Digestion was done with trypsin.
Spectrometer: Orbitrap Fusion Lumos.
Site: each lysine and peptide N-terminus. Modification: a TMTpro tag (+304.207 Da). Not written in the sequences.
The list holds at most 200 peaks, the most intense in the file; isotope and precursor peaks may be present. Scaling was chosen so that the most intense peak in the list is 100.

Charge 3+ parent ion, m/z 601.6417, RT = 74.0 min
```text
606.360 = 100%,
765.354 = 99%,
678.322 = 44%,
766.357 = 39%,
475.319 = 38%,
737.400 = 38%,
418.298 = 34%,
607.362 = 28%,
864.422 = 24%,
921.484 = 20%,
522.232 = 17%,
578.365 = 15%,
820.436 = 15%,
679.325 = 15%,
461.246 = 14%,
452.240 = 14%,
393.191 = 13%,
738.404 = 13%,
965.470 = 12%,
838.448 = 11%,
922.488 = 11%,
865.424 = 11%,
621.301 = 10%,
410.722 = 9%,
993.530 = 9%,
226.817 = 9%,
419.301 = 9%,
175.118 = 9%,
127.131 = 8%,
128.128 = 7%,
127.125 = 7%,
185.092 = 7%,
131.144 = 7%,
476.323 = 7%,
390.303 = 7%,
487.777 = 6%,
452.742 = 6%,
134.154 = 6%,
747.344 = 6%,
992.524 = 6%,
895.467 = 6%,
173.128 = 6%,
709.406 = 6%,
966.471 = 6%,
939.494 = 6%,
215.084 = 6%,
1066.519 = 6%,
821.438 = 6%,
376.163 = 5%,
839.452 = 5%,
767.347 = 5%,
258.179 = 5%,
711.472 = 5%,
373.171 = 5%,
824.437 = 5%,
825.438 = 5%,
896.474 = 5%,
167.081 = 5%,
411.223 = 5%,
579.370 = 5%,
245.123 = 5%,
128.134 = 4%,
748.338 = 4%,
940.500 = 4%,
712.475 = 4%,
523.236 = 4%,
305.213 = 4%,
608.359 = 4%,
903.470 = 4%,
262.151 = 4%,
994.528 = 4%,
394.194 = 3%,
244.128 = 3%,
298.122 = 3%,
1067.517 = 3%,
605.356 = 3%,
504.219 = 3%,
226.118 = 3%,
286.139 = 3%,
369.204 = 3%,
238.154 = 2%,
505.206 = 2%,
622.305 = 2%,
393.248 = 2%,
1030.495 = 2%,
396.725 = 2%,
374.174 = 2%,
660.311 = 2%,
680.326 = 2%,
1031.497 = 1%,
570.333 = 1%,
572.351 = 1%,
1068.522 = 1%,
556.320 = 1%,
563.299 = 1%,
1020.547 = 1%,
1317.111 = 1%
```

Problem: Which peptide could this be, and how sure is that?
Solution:
1. LGMMTTVSGVEMSR [very high, 99%]

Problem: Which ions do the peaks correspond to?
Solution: 127.125 is tag reporter, 127.131 is tag reporter, 128.128 is tag reporter, 128.134 is tag reporter, 131.144 is tag reporter, 134.154 is tag reporter, 175.118 is y1, 226.118 is int VSG-H2O, 244.128 is int VSG, 245.123 is y2-NH3, 262.151 is y2, 286.139 is int GVE, 305.213 is tag ion, 373.171 is int SGVE, 374.174 is int SGVE+i, 376.163 is y3-NH3, 390.303 is a1, 393.191 is y3, 394.194 is y3+i, 418.298 is b1, 419.301 is b1+i, 475.319 is b2, 476.323 is b2+i, 504.219 is y4-H2O, 505.206 is y4-NH3, 522.232 is y4, 523.236 is y4+i, 578.365 is a3, 579.370 is a3+i, 606.360 is b3, 607.362 is b3+i, 621.301 is y5, 622.305 is y5+i, 660.311 is y6-H2O, 678.322 is y6, 679.325 is y6+i, 680.326 is y6+2i, 709.406 is a4, 737.400 is b4, 738.404 is b4+i, 747.344 is y7-H2O, 765.354 is y7, 766.357 is y7+i, 820.436 is b5-H2O, 821.438 is b5-H2O+i, 838.448 is b5, 839.452 is b5+i, 864.422 is y8, 865.424 is y8+i, 921.484 is b6-H2O, 922.488 is b6-H2O+i, 939.494 is b6, 940.500 is b6+i, 965.470 is y9, 966.471 is y9+i, 1020.547 is b7-H2O, 1066.519 is y10, 1067.517 is y10+i, 1068.522 is y10+2i
Probably mixed in: LPPVVPAGPNNPLGR (3+), giving 556.320 is y5, 711.472 is b4, 824.437 is y8, 895.467 is y9, 992.524 is y10